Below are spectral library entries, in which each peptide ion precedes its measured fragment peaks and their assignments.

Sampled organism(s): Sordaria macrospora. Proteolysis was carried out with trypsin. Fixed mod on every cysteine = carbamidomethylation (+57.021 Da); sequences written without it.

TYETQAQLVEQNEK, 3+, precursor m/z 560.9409
129.066 (12), 129.102 (53) <y1-H2O>, 130.087 (6) <y1-NH3>
136.076 (12) <immonium Y>, 147.112 (12) <y1>, 175.119 (5)
185.165 (8), 195.077 (4), 200.103 (15) <int QA>
201.124 (13) <int VE-CO>, 212.102 (4), 213.087 (11)
229.118 (8) <int VE>, 231.097 (6), 237.123 (69) <a2>
240.098 (6), 242.186 (7), 258.145 (8) <y2-H2O>
265.118 (25) <b2>, 276.154 (9) <y2>, 301.150 (6) <int TQA>
311.135 (4), 323.134 (9), 328.161 (4) <int QAQ>
341.145 (11), 347.656 (4), 354.141 (7) <int EQN-H2O>
372.150 (5) <int EQN>, 390.200 (22) <y3>, 394.161 (22) <b3>
412.183 (8), 459.219 (15), 477.197 (12) <b4-H2O>
495.210 (10) <b4>, 500.244 (11) <y4-H2O>, 501.233 (14) <y4-NH3>
512.234 (7), 518.257 (21) <y4>, 587.243 (4)
603.306 (4), 605.256 (16) <b5-H2O>, 612.262 (9)
623.267 (23) <b5>, 629.288 (26) <y5-H2O>, 630.280 (8)
647.299 (90) <y5>, 676.299 (15) <b6-H2O>, 690.337 (8)
694.304 (14) <b6>, 717.310 (7), 745.335 (10)
746.368 (100) <y6>, 764.413 (8), 777.374 (19)
804.349 (8) <b7-H2O>, 805.340 (4) <b7-NH3>, 822.355 (11) <b7>
859.451 (61) <y7>, 879.445 (42), 890.451 (7)
935.452 (5) <b8>, 970.480 (14) <y8-NH3>, 1023.504 (4)
1058.540 (7) <y9>
Conf.: 99%

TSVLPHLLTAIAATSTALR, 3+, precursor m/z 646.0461
143.082 (6) <int AA>, 157.133 (11) <int AI-CO>, 161.092 (12) <a2>
171.076 (5) <b2-H2O>, 173.093 (5) <int TA>, 175.119 (14) <y1>
185.129 (7) <int AI>, 189.087 (13) <b2>, 235.118 (13) <int PH>
242.149 (5), 270.145 (17) <b3-H2O>, 288.155 (9) <b3>
288.203 (4) <y2>, 306.675 (5), 313.223 (4)
348.202 (5) <int LPH>, 351.201 (4) <y7-H2O(2+)>, 359.239 (8) <y3>
386.717 (4) <y8-H2O(2+)>, 460.288 (22) <y4>, 472.782 (4) <b9-H2O(2+)>
503.300 (4), 508.300 (7) <b10-H2O(2+)>, 517.305 (6) <b10(2+)>
544.322 (6), 547.319 (47) <y5>, 562.333 (4) <int PHLLT>
615.359 (7), 633.371 (9) <int PHLLTA>, 635.345 (6) <b6>
648.367 (80) <y6>, 683.422 (5), 701.392 (15) <y7-H2O>
719.405 (89) <y7>, 728.440 (4), 746.455 (10)
748.435 (11) <b7>, 768.441 (4) <y15(2+)>, 772.431 (20) <y8-H2O>
790.443 (100) <y8>, 817.487 (5), 836.498 (10)
837.501 (18), 843.503 (5) <b8-H2O>, 845.509 (4)
861.520 (15) <b8>, 885.504 (5), 902.508 (5)
903.524 (17) <y9>, 944.557 (11) <b9-H2O>, 950.585 (9)
962.566 (12) <b9>, 974.565 (6) <y10>, 989.565 (4)
1015.590 (43) <b10-H2O>, 1033.605 (66) <b10>, 1057.593 (4) <y11-H2O>
1075.608 (13) <y11>, 1106.682 (10), 1118.687 (6) <a11>
1146.689 (16) <b11>, 1188.696 (7) <y12>, 1217.725 (7) <b12>
1301.759 (5)
Conf.: 99%

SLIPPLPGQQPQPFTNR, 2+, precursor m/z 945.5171
173.129 (4) <a2>, 175.119 (1) <y1>, 183.149 (1)
195.113 (2) <int PP>, 201.123 (7) <b2>, 212.139 (1)
308.197 (14) <int IPP>, 314.207 (1) <b3>, 411.200 (2) <int PGQQ>
421.282 (2) <int LIPP>, 590.331 (1) <int PPLPGQ>, 621.402 (2) <b6>
634.331 (3) <y5>, 635.822 (2), 692.362 (2)
718.393 (2), 740.892 (2), 780.411 (2) <y14-NH3(2+)>
780.901 (2), 788.918 (28) <y14(2+)>, 789.417 (100)
859.444 (11) <y7>, 943.497 (1), 987.490 (3) <y8>
1172.583 (1) <y10>, 1252.618 (1) <y11-NH3>, 1269.632 (42) <y11>
1271.622 (2), 1382.709 (1) <y12>, 1383.722 (3)
1479.783 (3) <y13>, 1480.773 (10), 1576.835 (3) <y14>
1577.826 (18), 1578.806 (1)
Conf.: 99%

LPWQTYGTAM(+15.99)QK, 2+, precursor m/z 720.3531
101.070 (8) <immonium Q>, 125.071 (15), 126.055 (3)
129.102 (15) <y1-H2O>, 130.086 (4) <y1-NH3>, 132.080 (3)
136.076 (3) <immonium Y>, 147.113 (14) <y1>, 159.091 (59) <immonium W>
170.060 (14), 183.149 (48) <a2>, 204.113 (9)
211.144 (41) <b2>, 240.136 (3), 256.144 (42) <int PW-CO>
257.160 (4) <y2-H2O>, 258.144 (14) <y2-NH3>, 275.171 (10) <y2>
283.141 (3), 284.139 (78) <int PW>, 298.118 (12)
301.167 (3), 301.826 (17), 315.143 (18) <int WQ>
358.209 (9) <y3-CH4SO>, 397.224 (19) <b3>, 412.198 (51) <int PWQ>
414.250 (5), 416.193 (3) <int WQT>, 422.205 (20) <y3>
429.241 (3), 493.245 (13) <y4>, 495.235 (11)
513.245 (14) <y9-H2O(2+)>, 525.277 (18) <b4>, 559.251 (5)
587.318 (23) <y6-CH4SO>, 594.289 (10) <y5>, 626.329 (4) <b5>
631.808 (11) <y11-CH4SO(2+)>, 633.303 (3) <y6-H2O>, 651.312 (54) <y6>
655.296 (4) <y11-NH3(2+)>, 658.297 (10), 663.814 (19) <y11(2+)>
676.307 (4) <int PWQTY>, 688.351 (11) <prec-CH4SO(2+)>, 750.379 (25) <y7-CH4SO>
763.488 (3), 789.386 (5) <b6>, 814.375 (55) <y7>
816.372 (3), 851.426 (50) <y8-CH4SO>, 897.409 (7) <y8-H2O>
915.429 (100) <y8>, 961.446 (4), 962.459 (29)
979.477 (39) <y9-CH4SO>, 1008.438 (5), 1025.464 (13) <y9-H2O>
1026.455 (46) <y9-NH3>, 1043.484 (51) <y9>, 1165.552 (40)
1229.564 (54) <y10>
Conf.: 99%

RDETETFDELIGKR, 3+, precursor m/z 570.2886
120.078 (93), 126.464 (3), 126.474 (3)
129.102 (10), 171.076 (3), 175.119 (37) <y1>
186.124 (3) <int GK>, 195.087 (10), 197.545 (3)
199.181 (3), 205.064 (3), 215.139 (3) <int EL-CO>
217.082 (3) <int DE-CO>, 221.128 (7), 243.133 (3) <int EL>
245.076 (21) <int DE>, 263.102 (15) <int FD>, 272.136 (7) <b2>
293.706 (3) <y5(2+)>, 303.213 (5) <y2>, 343.212 (5) <y3-NH3>
349.222 (4) <y6-H2O(2+)>, 360.235 (82) <y3>, 364.150 (9) <int TFD>
392.143 (4) <int FDE>, 401.177 (8) <b3>, 415.742 (3) <y7(2+)>
456.198 (2), 456.292 (3) <y4-NH3>, 466.254 (3)
473.319 (100) <y4>, 484.215 (13) <b4-H2O>, 490.286 (3)
502.225 (18) <b4>, 515.241 (3), 586.401 (53) <y5>
597.302 (3), 603.270 (5) <a5>, 611.352 (3)
631.269 (77) <b5>, 688.288 (11), 697.433 (7) <y6-H2O>
704.317 (15) <a6>, 709.339 (3), 714.306 (42) <b6-H2O>
715.444 (57) <y6>, 732.317 (89) <b6>, 747.881 (3)
812.453 (5) <y7-H2O>, 813.444 (3) <y7-NH3>, 830.471 (83) <y7>
835.364 (3), 851.385 (13) <a7>, 861.368 (5) <b7-H2O>
879.386 (21) <b7>, 922.417 (3), 977.548 (19) <y8>
984.246 (3), 994.409 (69) <b8>, 1078.577 (6) <y9>
1095.456 (5) <a9>, 1105.450 (4) <b9-H2O>, 1123.450 (68) <b9>
1236.543 (16) <b10>
Conf.: 99%